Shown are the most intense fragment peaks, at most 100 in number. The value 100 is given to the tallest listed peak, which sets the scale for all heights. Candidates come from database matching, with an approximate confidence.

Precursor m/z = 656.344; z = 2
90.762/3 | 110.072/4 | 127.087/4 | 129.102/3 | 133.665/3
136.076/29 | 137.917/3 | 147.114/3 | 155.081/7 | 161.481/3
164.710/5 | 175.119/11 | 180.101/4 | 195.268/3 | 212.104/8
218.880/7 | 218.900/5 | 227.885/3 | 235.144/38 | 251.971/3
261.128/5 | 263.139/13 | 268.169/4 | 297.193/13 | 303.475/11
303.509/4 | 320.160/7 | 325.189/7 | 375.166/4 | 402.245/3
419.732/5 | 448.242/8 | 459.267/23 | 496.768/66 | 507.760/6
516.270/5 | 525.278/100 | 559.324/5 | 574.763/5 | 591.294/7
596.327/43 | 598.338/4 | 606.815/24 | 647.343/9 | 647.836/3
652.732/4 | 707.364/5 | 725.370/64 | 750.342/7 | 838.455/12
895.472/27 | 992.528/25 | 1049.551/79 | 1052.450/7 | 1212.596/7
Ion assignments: H immonium 110.072, int. GP-CO 127.087, Y immonium 136.076, int. GP 155.081, y1 175.119, int. GPG 212.104, a2 235.144, b2 263.139, b3 320.160, int. GPGI 325.189, int. YGPG 375.166, y3 402.245, y7^2 419.732, y8^2 448.242, y4 459.267, y9^2 496.768, y10-H2O^2 516.270, y10^2 525.278, y5 596.327, y11^2 606.815, precursor-H2O^2 647.343, precursor-NH3^2 647.836, y6-H2O 707.364, y6 725.370, y7 838.455, y8 895.472, y9 992.528, y10 1049.551
Best candidate: VYGPGIEHGQVR (prob. 0.99)
Modified residues: none; Molecular formula: C58H90N18O17; Explained intensity: 82%; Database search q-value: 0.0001; From protein: Filamin-A (cher, Q9VEN1); Measured neutral mass: 1310.673 Da

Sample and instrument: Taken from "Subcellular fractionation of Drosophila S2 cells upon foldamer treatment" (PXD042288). Species sampled: Drosophila melanogaster. Sample conditions: material: cultured cells; medium: Schneider's Drosophila medium; time: 48 h. The protein sample was treated with trypsin for digestion. Spectra were recorded on Q Exactive HF using HCD fragmentation.